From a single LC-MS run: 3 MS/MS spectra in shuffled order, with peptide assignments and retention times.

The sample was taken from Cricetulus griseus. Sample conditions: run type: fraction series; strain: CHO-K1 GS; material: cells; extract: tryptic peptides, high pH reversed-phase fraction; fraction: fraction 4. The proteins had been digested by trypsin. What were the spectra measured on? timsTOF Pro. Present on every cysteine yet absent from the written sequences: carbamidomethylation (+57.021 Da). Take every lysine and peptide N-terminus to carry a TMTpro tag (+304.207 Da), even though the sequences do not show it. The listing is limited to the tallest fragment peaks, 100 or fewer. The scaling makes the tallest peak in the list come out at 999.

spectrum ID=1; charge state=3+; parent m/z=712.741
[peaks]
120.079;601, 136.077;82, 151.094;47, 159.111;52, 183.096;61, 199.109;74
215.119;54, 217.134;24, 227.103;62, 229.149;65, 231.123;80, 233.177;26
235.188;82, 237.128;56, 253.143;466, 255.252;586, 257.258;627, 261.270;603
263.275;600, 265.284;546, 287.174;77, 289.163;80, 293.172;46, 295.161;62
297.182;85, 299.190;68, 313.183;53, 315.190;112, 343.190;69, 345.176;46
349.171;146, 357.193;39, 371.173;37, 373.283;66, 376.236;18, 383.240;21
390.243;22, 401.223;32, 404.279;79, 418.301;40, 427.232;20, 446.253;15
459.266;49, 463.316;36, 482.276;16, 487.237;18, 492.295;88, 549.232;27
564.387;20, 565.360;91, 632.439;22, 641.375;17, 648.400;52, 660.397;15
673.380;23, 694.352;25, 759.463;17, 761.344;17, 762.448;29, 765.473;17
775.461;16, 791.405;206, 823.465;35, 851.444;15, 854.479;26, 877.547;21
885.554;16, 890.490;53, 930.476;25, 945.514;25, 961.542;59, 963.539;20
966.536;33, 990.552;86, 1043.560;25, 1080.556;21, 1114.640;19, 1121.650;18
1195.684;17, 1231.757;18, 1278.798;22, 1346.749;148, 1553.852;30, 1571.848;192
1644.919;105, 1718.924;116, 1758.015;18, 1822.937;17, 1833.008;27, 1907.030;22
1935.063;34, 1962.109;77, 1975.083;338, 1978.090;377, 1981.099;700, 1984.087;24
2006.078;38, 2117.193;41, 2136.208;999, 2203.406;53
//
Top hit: LFPEATIIRPSDIFGR (confident, 99%)
Fragment matches: 120.079 imm(F), 295.161 y5-H2O++, 418.301 b1, 492.295 y4, 565.360 b2, 673.380 y12++, 694.352 y6, 791.405 y7, 851.444 y15-NH3++, 930.476 y8-NH3, 963.539 b6, 1043.560 y9-NH3, 1553.852 y14-H2O, 1571.848 y14, 1644.919 b12, 1718.924 y15, 1758.015 b13, 1962.109 b15, 2136.208 precursor
RT (min): 153.7

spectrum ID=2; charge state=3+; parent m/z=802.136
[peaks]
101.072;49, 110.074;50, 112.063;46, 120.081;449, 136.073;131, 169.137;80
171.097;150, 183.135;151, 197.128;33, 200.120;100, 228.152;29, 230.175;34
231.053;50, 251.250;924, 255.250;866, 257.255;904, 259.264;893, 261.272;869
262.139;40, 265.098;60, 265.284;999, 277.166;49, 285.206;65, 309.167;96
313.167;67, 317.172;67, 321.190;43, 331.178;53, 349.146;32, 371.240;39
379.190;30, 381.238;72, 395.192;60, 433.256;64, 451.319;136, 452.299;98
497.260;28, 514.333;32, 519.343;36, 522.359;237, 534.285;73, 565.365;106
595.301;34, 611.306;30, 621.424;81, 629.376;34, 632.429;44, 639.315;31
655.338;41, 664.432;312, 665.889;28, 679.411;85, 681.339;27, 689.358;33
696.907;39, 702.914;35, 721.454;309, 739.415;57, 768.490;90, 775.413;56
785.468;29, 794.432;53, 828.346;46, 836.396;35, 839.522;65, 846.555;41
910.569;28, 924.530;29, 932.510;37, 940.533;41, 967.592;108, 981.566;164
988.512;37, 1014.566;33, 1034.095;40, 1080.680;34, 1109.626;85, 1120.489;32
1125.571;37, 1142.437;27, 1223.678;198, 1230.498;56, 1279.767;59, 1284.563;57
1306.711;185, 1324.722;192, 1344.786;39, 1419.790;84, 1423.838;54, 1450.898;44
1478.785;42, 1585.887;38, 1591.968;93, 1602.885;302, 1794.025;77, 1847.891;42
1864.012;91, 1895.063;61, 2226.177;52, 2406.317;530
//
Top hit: FLVGPYQNTIGAAFVAK (confident, 99%)
Fragment matches: 101.072 imm(Q), 120.081 imm(F), 136.073 imm(Y), 451.319 y1, 522.359 y2, 565.365 b2, 621.424 y3, 664.432 b3, 721.454 b4, 768.490 y4, 839.522 y5, 910.569 y6, 967.592 y7, 981.566 b6, 1080.680 y8, 1109.626 b7, 1223.678 b8, 1306.711 b9-H2O, 1324.722 b9, 1419.790 b10-H2O, 1423.838 y11
RT (min): 158.0

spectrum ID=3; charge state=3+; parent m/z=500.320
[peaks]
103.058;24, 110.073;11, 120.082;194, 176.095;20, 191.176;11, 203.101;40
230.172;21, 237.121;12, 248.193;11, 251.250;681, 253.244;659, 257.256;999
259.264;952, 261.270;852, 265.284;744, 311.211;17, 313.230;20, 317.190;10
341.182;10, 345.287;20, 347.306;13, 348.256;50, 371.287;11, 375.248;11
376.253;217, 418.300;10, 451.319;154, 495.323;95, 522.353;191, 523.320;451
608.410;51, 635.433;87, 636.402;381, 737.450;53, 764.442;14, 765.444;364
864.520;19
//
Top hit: AFLEVLAK (confident, 99%)
Fragment matches: 120.082 imm(F), 348.256 a1, 376.253 b1, 451.319 y1, 495.323 a2, 522.353 y2, 523.320 b2, 608.410 a3, 635.433 y3, 636.402 b3, 737.450 a4, 765.444 b4, 864.520 b5
RT (min): 141.1